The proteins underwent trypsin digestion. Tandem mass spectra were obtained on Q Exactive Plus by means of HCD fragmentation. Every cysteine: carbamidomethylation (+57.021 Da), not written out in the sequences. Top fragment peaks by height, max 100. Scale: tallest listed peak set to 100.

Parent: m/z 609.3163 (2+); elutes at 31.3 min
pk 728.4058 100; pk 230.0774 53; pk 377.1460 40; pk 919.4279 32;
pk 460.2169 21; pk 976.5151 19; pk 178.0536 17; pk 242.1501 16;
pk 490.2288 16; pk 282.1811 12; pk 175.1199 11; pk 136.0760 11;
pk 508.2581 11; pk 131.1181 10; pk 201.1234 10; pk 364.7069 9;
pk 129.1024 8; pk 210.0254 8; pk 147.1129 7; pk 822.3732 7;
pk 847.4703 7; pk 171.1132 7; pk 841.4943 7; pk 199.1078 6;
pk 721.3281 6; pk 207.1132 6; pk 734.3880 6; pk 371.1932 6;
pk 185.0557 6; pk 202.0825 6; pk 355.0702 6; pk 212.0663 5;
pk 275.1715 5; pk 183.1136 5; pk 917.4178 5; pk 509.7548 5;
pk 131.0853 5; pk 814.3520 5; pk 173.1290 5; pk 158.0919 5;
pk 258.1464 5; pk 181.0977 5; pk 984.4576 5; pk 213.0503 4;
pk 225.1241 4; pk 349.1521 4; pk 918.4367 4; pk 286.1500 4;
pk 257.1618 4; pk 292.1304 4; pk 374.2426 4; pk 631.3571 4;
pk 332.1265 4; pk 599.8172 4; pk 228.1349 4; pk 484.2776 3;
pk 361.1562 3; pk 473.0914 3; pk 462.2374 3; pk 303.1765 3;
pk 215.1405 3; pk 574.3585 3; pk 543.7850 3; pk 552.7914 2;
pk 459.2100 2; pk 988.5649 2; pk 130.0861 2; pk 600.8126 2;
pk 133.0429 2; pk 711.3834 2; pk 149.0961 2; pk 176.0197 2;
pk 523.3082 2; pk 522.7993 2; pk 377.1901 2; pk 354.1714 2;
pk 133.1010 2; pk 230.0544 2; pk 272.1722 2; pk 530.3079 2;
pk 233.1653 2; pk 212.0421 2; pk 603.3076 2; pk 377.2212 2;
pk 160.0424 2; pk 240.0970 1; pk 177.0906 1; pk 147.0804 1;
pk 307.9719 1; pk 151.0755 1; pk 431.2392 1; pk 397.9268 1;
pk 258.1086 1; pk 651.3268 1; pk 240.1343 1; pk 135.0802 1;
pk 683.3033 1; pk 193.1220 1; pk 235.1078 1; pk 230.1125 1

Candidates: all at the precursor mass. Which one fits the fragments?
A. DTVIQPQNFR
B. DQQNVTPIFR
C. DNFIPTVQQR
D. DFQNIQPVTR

Pick C, DNFIPTVQQR. b and y ions that find a matching peak: 1 for A, 1 for B, 12 for C and 1 for D.

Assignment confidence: very strong
Marked peaks:
158.0919 → y1-NH3
171.1132 → PT-CO internal
173.1290 → TV-CO internal
175.1199 → y1
181.0977 → PT-H2O internal
183.1136 → TV-H2O internal
199.1078 → PT internal
201.1234 → TV internal
202.0825 → a2
212.0663 → b2-H2O
213.0503 → b2-NH3
228.1349 → VQ internal
230.0774 → b2
286.1500 → y2-NH3
303.1765 → y2
349.1521 → a3
364.7069 → y6^2+
377.1460 → b3
431.2392 → y3
462.2374 → a4
490.2288 → b4
530.3079 → y4
600.8126 → p-NH3^2+
631.3571 → y5
711.3834 → y6-NH3
728.4058 → y6
841.4943 → y7
988.5649 → y8